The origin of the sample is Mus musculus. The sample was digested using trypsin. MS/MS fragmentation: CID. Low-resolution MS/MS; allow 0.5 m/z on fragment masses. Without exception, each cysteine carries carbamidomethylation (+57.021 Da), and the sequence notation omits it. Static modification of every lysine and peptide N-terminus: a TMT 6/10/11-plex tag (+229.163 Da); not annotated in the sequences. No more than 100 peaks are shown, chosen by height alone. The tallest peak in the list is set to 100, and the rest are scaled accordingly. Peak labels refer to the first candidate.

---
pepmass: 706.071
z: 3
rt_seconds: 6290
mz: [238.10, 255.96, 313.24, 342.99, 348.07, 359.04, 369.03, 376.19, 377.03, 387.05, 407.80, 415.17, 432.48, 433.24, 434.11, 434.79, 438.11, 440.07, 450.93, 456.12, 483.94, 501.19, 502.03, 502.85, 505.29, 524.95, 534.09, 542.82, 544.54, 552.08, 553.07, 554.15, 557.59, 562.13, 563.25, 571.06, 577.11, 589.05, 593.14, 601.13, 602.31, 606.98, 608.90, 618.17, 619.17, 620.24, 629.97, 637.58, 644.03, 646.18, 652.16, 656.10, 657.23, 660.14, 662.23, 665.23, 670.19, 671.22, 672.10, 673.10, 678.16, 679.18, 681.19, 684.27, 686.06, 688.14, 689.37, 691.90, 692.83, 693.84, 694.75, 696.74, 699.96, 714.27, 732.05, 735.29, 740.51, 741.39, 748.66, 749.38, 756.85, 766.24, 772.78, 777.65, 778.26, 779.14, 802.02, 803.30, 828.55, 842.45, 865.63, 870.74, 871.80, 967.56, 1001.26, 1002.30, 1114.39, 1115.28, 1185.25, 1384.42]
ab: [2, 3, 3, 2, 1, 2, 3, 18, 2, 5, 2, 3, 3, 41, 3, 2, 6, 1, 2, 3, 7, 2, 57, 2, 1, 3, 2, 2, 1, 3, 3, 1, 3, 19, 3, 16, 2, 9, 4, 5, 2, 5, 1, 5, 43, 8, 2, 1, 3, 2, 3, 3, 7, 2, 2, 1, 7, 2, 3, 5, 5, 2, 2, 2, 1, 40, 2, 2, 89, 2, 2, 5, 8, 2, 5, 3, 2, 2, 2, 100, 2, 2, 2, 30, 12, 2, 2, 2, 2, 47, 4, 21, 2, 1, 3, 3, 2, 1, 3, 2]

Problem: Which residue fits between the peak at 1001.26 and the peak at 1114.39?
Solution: The observed gap, 113.13, agrees with the residue mass of leucine or isoleucine (L/I), 113.08.

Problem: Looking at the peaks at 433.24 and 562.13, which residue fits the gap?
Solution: Gap: 128.89 | Match: glutamate (E) | Residue mass: 129.04

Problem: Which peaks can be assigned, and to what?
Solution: 376.19 [y1+ +K], 433.24 [y2+ +G], 562.13 [y3+ +E], 619.17 [y4+ +G], 502.03 [y8++], 1001.26 [b6+], 1114.39 [b7+ +L], 593.14 [b8++ +A], 657.23 [b9++ +Q], 692.83 [b10++ +A], 749.38 [b11++ +L], 777.65 [b12++ +G], 842.45 [b13++ +E], 870.74 [b14++ +G], 415.17 [y2-H2O+], 601.13 [y4-H2O+], 714.27 [y5-H2O+], 571.06 [b3-NH3+], 699.96 [p-H2O+++], 377.03 [y1+ isotope], 434.11 [y2+ isotope], 563.25 [y3+ isotope], 602.31 [y4-H2O+ isotope], 620.24 [y4+ isotope], 1115.28 [b7+ isotope]

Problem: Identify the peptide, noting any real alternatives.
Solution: VMQWNILAQALGEGK
Certainty: 99%
Not ruled out: nothing close

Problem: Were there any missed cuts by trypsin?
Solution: No site was missed.

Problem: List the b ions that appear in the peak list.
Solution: b6, b7, b8, b9, b10, b11, b12, b13 and b14.

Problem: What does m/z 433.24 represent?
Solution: The peak at m/z 433.24 belongs to y2+, i.e. the last 2 residues (GK), charge 1+.